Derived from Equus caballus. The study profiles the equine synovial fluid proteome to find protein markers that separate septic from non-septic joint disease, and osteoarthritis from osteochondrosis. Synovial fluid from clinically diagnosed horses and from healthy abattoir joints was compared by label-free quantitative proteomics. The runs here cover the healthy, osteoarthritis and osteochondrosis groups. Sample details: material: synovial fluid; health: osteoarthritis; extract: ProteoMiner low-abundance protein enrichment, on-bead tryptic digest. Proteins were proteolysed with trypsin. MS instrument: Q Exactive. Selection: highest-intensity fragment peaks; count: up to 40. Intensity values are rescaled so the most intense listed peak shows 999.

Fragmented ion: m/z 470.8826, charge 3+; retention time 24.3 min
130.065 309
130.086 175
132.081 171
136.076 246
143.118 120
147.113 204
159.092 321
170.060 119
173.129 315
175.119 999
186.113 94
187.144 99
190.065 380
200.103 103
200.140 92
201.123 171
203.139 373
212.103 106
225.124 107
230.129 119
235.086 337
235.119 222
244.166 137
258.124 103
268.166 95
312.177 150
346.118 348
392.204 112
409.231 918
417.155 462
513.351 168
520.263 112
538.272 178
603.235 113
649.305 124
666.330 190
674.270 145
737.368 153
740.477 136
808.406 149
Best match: (cam)-C(cam)QAWAAQEPHR [likely, 75%]
Neutral mass: 1409.626 Da
Peaks accounted for: y1 at 175.119 | y3 at 409.231 | b3 at 417.155 | a1 at 190.065 | b2 at 346.118 | imm W at 159.092 | internal-PH at 235.119 | y5 at 666.330 | y4 at 538.272 | y6 at 737.368 | y2 at 312.177 | y7 at 808.406 | b5 at 674.270 | y5-NH3 at 649.305 | internal-AW-CO at 230.129 | b4 at 603.235 | y4-H2O at 520.263 | y3-NH3 at 392.204 | internal-AW at 258.124 | internal-QA at 200.103